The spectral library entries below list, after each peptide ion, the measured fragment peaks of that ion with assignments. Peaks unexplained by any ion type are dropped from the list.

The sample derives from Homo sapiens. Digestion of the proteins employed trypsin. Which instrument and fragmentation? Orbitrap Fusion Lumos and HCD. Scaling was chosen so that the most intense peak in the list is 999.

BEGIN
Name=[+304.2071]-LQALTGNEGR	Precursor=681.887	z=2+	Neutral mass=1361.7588
(158.093 189) <y1-NH3>,
(175.119 295) <y1>,
(215.114 98) <y2-NH3>,
(232.141 992) <y2>,
(301.115 45) <int. GNE>,
(305.215 452) <whole tag>,
(361.183 121) <y3>,
(390.304 361) <a1>,
(402.162 44) <int. TGNE>,
(418.299 749) <b1>,
(458.200 139) <y4-NH3>,
(475.227 78) <y4>,
(515.221 77) <y5-NH3>,
(518.363 73) <a2>,
(532.248 221) <y5>,
(546.358 471) <b2>,
(589.401 78) <a3>,
(616.270 98) <y6-NH3>,
(617.395 729) <b3>,
(633.296 276) <y6>,
(672.884 241) <parent-H2O²⁺>,
(673.375 279) <parent-NH3²⁺>,
(702.486 53) <a4>,
(729.355 47) <y7-NH3>,
(730.479 561) <b4>,
(746.379 270) <y7>,
(800.393 40) <y8-NH3>,
(813.512 55) <b5-H2O>,
(817.416 426) <y8>,
(831.527 292) <b5>,
(888.547 131) <b6>,
(927.466 104) <y9-H2O>,
(928.448 241) <y9-NH3>,
(945.474 999) <y9>,
(974.597 62) <a7>,
(1002.590 213) <b7>,
(1131.623 289) <b8>
END
Estimated confidence: confident, 99%

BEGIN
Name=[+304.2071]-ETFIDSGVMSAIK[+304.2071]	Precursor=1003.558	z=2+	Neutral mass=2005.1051
(305.214 222) <whole tag>,
(434.258 438) <b1>,
(451.320 999) <y1>,
(535.306 198) <b2>,
(564.404 397) <y2>,
(635.440 168) <y3>,
(654.376 82) <a3>,
(682.373 456) <b3>,
(722.474 394) <y4>,
(795.457 302) <b4>,
(853.514 452) <y5>,
(910.484 695) <b5>,
(952.582 73) <y6>,
(994.553 88) <parent-H2O²⁺>,
(997.517 250) <b6>,
(1009.605 200) <y7>,
(1036.532 88) <b7-H2O>,
(1054.538 382) <b7>,
(1096.635 439) <y8>,
(1125.609 149) <a8>,
(1153.605 480) <b8>,
(1211.663 284) <y9>,
(1284.646 295) <b9>,
(1324.749 94) <y10>,
(1353.671 180) <b10-H2O>,
(1371.677 248) <b10>,
(1424.707 141) <b11-H2O>,
(1442.711 211) <b11>,
(1471.815 75) <y11>,
(1555.802 349) <b12>,
(1572.857 154) <y12>
END
Estimated confidence: confident, 99%

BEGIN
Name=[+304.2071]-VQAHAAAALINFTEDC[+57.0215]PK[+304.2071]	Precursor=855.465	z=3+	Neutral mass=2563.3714
(110.071 45) <imm. H>,
(120.081 12) <imm. F>,
(214.119 11) <int. AAA>,
(228.134 13) <int. IN>,
(234.123 18) <int. NF-CO>,
(262.119 11) <int. NF>,
(285.156 11) <int. AAAA>,
(305.214 24) <whole tag>,
(346.124 15) <int. TED>,
(354.705 14) <y3²⁺>,
(370.722 265) <b4²⁺>,
(404.283 32) <b1>,
(406.241 320) <b5²⁺>,
(441.759 456) <b6²⁺>,
(451.320 110) <y1>,
(468.273 12) <b7-H2O²⁺>,
(477.278 741) <b7²⁺>,
(512.796 999) <b8²⁺>,
(532.342 49) <b2>,
(548.373 509) <y2>,
(569.338 255) <b9²⁺>,
(603.379 115) <b3>,
(625.880 64) <b10²⁺>,
(682.902 81) <b11²⁺>,
(683.403 81) <b11²⁺ 13C>,
(690.393 14) <y3-H2O>,
(691.378 13) <y3-NH3>,
(708.403 186) <y3>,
(712.443 20) <a4>,
(740.438 80) <b4>,
(756.437 38) <b12²⁺>,
(756.938 42) <b12²⁺ 13C>,
(797.955 11) <b13-H2O²⁺>,
(798.458 13) <b13-H2O²⁺ 13C>,
(811.474 41) <b5>,
(823.430 114) <y4>,
(882.511 34) <b6>,
(934.463 28) <y5-H2O>,
(952.472 91) <y5>,
(953.549 67) <b7>,
(1024.585 69) <b8>,
(1035.510 13) <y6-H2O>,
(1053.520 135) <y6>,
(1109.673 10) <a9>,
(1137.668 51) <b9>,
(1182.574 12) <y7-H2O>,
(1200.586 59) <y7>,
(1250.753 27) <b10>,
(1251.755 29) <b10 13C>,
(1296.614 16) <y8-H2O>,
(1297.613 26) <y8-NH3>,
(1314.631 104) <y8>,
(1364.796 13) <b11>,
(1365.798 16) <b11 13C>,
(1410.690 12) <y9-NH3>,
(1427.713 39) <y9>,
(1428.719 40) <y9 13C>,
(1540.799 13) <y10>,
(1541.805 14) <y10 13C>
END
Estimated confidence: confident, 99%

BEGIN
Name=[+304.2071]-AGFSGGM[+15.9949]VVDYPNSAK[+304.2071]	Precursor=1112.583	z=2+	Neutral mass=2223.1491
(348.257 120) <a1>,
(376.252 246) <b1>,
(451.320 433) <y1>,
(522.357 195) <y2>,
(552.346 97) <a3>,
(580.342 229) <b3>,
(609.389 154) <y3>,
(667.374 114) <b4>,
(724.394 93) <b5>,
(781.418 131) <b6>,
(820.485 864) <y5>,
(864.454 176) <b7-CH4SO>,
(928.451 230) <b7>,
(963.518 182) <b8-CH4SO>,
(983.549 520) <y6>,
(1027.526 137) <b8>,
(1062.588 189) <b9-CH4SO>,
(1080.582 999) <parent-CH4SO²⁺>,
(1098.577 191) <y7>,
(1126.589 104) <b9>,
(1177.618 591) <b10-CH4SO>,
(1197.642 132) <y8>,
(1241.617 229) <b10>,
(1340.679 310) <b11-CH4SO>,
(1404.678 162) <b11>
END
Estimated confidence: confident, 99%